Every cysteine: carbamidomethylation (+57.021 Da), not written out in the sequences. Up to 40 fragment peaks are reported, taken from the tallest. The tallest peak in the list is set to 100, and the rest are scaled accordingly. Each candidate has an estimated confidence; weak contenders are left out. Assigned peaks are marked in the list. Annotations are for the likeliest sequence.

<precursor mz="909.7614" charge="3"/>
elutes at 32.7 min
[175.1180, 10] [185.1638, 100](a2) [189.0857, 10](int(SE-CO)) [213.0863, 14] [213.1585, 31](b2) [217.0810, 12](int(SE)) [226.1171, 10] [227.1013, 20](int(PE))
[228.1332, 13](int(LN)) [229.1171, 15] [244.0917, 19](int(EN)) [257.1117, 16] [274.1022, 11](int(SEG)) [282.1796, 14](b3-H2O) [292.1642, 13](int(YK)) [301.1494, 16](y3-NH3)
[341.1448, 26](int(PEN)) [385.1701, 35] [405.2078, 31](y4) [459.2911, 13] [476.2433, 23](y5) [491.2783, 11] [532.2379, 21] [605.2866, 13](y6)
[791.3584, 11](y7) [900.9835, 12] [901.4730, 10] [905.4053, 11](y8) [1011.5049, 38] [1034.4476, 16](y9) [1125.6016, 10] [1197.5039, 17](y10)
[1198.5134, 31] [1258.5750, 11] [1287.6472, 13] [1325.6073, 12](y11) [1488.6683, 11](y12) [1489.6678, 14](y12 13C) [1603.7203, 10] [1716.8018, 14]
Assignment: IVSEGPENSVLNYKYENWEASGNK (90%)
PTMs: none | Elemental formula: C120H179N31O42 | Precursor error: -7.3 ppm | Explained intensity: 60% | Bond coverage: 10 of 23 | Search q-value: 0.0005 | From protein: DUF4861 domain-containing protein (Fjoh_4229, A5FC29) | Observed mass: 2726.262 Da | Order not fixed by the main ion series: I1-V2, S3-N12, S21-K24

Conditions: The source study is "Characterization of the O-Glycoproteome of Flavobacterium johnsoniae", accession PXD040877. Material from Flavobacterium johnsoniae UW101 was analysed. Conditions of this sample: strain: UW101; material: soluble fraction; extract: SDS-PAGE gel bands, trypsin digest. The peptides come from proteins digested with trypsin. Acquired on Orbitrap Fusion Lumos.